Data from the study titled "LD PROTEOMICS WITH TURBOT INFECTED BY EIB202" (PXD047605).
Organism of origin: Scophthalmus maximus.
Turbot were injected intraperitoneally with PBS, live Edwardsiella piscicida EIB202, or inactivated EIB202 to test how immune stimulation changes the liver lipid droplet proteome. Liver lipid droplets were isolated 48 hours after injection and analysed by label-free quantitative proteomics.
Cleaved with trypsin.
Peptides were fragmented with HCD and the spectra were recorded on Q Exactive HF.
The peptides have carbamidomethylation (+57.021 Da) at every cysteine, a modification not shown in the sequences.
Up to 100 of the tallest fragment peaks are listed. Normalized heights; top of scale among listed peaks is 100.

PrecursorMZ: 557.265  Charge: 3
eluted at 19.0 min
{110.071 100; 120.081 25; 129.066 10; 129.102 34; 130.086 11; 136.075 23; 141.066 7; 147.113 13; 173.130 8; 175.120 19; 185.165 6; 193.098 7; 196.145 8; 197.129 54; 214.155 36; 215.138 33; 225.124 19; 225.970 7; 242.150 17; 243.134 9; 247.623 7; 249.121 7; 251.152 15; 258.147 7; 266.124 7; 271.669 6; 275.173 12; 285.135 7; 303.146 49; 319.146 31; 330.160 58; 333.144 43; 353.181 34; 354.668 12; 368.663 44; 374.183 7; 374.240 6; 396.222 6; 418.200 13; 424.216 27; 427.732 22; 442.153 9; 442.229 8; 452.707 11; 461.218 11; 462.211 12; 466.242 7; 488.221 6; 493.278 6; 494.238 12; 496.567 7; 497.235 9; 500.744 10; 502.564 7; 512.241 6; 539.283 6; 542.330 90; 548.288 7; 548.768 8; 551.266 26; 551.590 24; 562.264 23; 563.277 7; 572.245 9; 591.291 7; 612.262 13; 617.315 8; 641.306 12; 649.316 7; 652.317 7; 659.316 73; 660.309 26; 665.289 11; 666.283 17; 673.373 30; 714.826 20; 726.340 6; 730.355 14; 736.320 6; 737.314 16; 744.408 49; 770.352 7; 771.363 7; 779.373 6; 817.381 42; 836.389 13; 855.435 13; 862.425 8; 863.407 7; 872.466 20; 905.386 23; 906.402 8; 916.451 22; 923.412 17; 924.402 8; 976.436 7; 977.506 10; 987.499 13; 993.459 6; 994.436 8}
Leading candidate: QLSCGHAVSAPTSAHF
Confidence: high, 99%
Calculated monoisotopic mass: 1668.7678 Da
Bonds covered: 12 of 15
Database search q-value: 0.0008
Precursor neutral mass: 1668.773 Da
Peak assignments:
ion	m/z
imm. H	110.071
y6	659.316
y6(2+)	330.160
y2	303.146
b7-H2O(2+)	368.663
b6-H2O(2+)	333.144
y8	817.381
a2	214.155
p-H2O(3+)	551.266
imm. F	120.081
p-NH3(3+)	551.590
y5	562.264
y9	916.451
y14(2+)	714.826
b2-NH3	225.124
b2	242.150
b9-NH3	923.412
b7-NH3	737.314
y7	730.355
y10	987.499
b8-H2O(2+)	418.200
b9-NH3(2+)	462.211
y6-H2O	641.306
internal PTSAH	494.238
y4	461.218
b6-H2O	665.289
internal SCGH	442.153
b10-H2O(2+)	497.235
b10-NH3	994.436
y15(2+)	771.363
internal AVS	258.147
y3	374.183
y12(2+)	591.291
internal GHA	266.124
y2-H2O	285.135
b10-H2O	993.459
b7-H2O	736.320